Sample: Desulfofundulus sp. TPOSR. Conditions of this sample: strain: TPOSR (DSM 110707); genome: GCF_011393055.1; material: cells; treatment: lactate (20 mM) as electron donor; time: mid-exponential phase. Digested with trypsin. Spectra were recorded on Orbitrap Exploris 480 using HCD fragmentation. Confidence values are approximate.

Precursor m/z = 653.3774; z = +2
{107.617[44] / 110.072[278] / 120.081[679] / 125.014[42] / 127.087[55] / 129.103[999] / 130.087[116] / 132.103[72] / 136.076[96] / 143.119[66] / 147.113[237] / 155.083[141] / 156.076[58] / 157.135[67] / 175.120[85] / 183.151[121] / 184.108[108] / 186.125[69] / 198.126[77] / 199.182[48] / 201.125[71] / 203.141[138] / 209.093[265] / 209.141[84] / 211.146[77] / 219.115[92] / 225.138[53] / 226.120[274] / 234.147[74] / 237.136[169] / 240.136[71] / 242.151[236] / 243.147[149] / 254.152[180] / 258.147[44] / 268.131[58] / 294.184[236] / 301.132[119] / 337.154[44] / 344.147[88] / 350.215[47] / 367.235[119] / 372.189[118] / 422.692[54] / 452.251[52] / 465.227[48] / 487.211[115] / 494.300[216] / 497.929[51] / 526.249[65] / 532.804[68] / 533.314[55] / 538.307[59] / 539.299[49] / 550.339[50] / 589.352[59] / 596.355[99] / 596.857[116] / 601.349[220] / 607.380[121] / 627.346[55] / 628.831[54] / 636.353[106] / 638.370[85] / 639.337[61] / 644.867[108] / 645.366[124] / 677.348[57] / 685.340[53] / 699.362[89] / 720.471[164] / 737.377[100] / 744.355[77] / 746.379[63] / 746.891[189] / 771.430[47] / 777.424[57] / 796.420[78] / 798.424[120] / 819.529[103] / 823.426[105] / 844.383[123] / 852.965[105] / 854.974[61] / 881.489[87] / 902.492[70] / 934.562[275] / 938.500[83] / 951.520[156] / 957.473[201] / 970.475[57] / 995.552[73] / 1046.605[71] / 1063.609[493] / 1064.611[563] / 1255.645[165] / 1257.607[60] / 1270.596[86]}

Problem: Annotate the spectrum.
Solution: y1 at 147.11, y2 at 294.18, y4 at 494.30, y5 at 607.38, y6 at 720.47, y7 at 819.53, y8 at 934.56, y9 at 1063.61, y10++ at 596.36, b2 at 243.15, b3 at 372.19, b4 at 487.21, b6 at 699.36, y1-H2O at 129.10, y1-NH3 at 130.09, b2-H2O at 225.14, b2-NH3 at 226.12, b8-H2O at 881.49, b9-NH3 at 995.55, precursor-NH3++ at 644.87, internal EDV at 344.15, imm F at 120.08, y10++ isotope at 596.86, precursor-NH3++ isotope at 645.37, y9 isotope at 1064.61

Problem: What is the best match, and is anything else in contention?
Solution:
#1 NKEDVLISLFK, probability 99%

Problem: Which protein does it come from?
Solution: Transcriptional regulator, TetR family (SAMN02745219_01815, A0A1M6GSI6, Desulfofundulus thermosubterraneus), residues 50 to 60.

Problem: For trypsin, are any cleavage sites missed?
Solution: 1 altogether: after K2.